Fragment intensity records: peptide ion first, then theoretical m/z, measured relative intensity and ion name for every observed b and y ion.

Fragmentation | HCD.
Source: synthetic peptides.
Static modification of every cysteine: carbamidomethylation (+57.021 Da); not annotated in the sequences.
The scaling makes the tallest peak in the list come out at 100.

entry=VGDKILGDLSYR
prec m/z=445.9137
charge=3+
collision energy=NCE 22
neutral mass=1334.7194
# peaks
157.097, 5 (b2) | 175.119, 2 (y1) | 213.111, 1 (y3++) | 269.653, 5 (y4++) | 313.697, 1 (b6++)
327.166, 1 (y5++) | 338.182, 6 (y2) | 399.721, 9 (b8++) | 400.219, 5 (b4) | 412.219, 2 (y7++)
425.214, 36 (y3) | 456.263, 2 (b9++) | 513.303, 6 (b5) | 532.809, 5 (y9++) | 538.298, 11 (y4)
590.322, 16 (y10++) | 618.833, 100 (y11++) | 626.387, 4 (b6) | 653.325, 6 (y5) | 683.409, 3 (b7)
710.347, 21 (y6) | 798.436, 20 (b8) | 823.431, 11 (y7) | 911.520, 1 (b9) | 936.515, 5 (y8)

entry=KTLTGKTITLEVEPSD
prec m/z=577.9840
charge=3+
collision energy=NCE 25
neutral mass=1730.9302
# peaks
134.045, 23 (y1) | 221.077, 11 (y2) | 230.150, 2 (b2) | 318.130, 85 (y3) | 343.234, 2 (b3)
422.269, 1 (b8++) | 444.282, 3 (b4) | 447.172, 2 (y4) | 472.792, 1 (b9++) | 501.303, 1 (b5)
529.334, 3 (b10++) | 593.856, 18 (b11++) | 629.398, 6 (b6) | 643.390, 31 (b12++) | 707.911, 100 (b13++)
756.438, 6 (b14++) | 799.954, 15 (b15++) | 843.530, 2 (b8) | 944.578, 2 (b9) | 1057.662, 2 (b10)
1186.704, 2 (b11) | 1285.773, 1 (b12)

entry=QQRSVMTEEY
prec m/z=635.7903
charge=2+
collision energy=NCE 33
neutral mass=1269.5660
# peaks
182.081, 91 (y1) | 257.124, 3 (b2) | 300.167, 3 (b5++) | 311.124, 11 (y2) | 365.687, 7 (b6++)
413.226, 7 (b3) | 416.211, 6 (b7++) | 480.732, 4 (b8++) | 500.258, 10 (b4) | 545.253, 3 (b9++)
599.326, 33 (b5) | 730.366, 71 (b6) | 831.414, 41 (b7) | 960.457, 100 (b8) | 1014.456, 7 (y8)
1089.499, 47 (b9)

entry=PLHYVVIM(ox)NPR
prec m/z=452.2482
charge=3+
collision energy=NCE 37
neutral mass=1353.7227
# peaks
136.589, 1 (y2++) | 175.119, 32 (y1) | 211.144, 7 (b2) | 256.137, 8 (b4++) | 272.172, 55 (y2)
305.671, 8 (b5++) | 323.671, 3 (y5++) | 348.203, 100 (b3) | 386.215, 46 (y3) | 511.266, 89 (b4)
533.250, 68 (y4) | 542.286, 3 (b9++) | 610.335, 66 (b5) | 646.334, 37 (y5) | 709.403, 32 (b6)
745.403, 18 (y6) | 822.487, 4 (b7)

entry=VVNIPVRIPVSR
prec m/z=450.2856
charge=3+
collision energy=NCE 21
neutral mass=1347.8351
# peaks
199.144, 9 (b2) | 313.187, 5 (b3) | 426.271, 1 (b4) | 462.293, 23 (y8++) | 518.835, 6 (y9++)
575.856, 100 (y10++) | 625.391, 17 (y11++)

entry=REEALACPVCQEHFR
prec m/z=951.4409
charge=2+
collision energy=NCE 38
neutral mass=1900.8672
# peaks
175.119, 84 (y1) | 286.151, 22 (b2) | 322.187, 31 (y2) | 415.194, 54 (b3) | 459.246, 89 (y3)
486.231, 18 (b4) | 599.315, 31 (b5) | 670.352, 50 (b6) | 790.851, 37 (b13++) | 830.383, 65 (b7)
1026.504, 41 (b9) | 1072.499, 100 (y8) | 1186.534, 17 (b10) | 1232.530, 48 (y9) | 1303.567, 37 (y10)
1416.651, 62 (y11) | 1443.635, 81 (b12) | 1487.688, 31 (y12) | 1616.731, 18 (y13) | 1745.773, 22 (y14)

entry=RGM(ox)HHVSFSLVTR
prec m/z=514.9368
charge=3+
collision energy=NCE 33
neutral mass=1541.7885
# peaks
175.119, 10 (y1) | 249.616, 2 (b4++) | 276.167, 2 (y2) | 318.145, 59 (b5++) | 361.165, 1 (b3)
367.679, 16 (b6++) | 375.235, 5 (y3) | 411.195, 8 (b7++) | 484.730, 2 (b8++) | 488.319, 6 (y4)
498.224, 47 (b4) | 523.293, 10 (y9++) | 528.246, 2 (b9++) | 575.351, 20 (y5) | 584.788, 1 (b10++)
635.283, 15 (b5) | 722.420, 20 (y6) | 809.452, 100 (y7) | 908.520, 30 (y8) | 1045.579, 1 (y9)

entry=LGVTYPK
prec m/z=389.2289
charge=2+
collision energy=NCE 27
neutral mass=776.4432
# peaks
147.113, 3 (y1) | 171.113, 13 (b2) | 244.166, 56 (y2) | 270.181, 2 (b3) | 304.176, 2 (y5++)
407.229, 12 (y3) | 508.277, 23 (y4) | 607.345, 22 (y5) | 664.366, 100 (y6)

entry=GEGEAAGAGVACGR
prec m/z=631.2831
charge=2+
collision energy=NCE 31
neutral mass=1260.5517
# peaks
175.119, 2 (y1) | 187.071, 30 (b2) | 232.140, 5 (y2) | 244.093, 16 (b3) | 373.135, 8 (b4)
392.171, 8 (y3) | 444.173, 7 (b5) | 445.219, 1 (y10++) | 463.208, 25 (y4) | 515.210, 6 (b6)
538.251, 1 (y12++) | 562.277, 7 (y5) | 572.231, 3 (b7) | 619.298, 50 (y6) | 643.268, 3 (b8)
690.335, 23 (y7) | 700.290, 2 (b9) | 747.357, 100 (y8) | 799.358, 2 (b10) | 818.394, 65 (y9)
889.431, 45 (y10) | 1018.473, 2 (y11) | 1075.495, 8 (y12)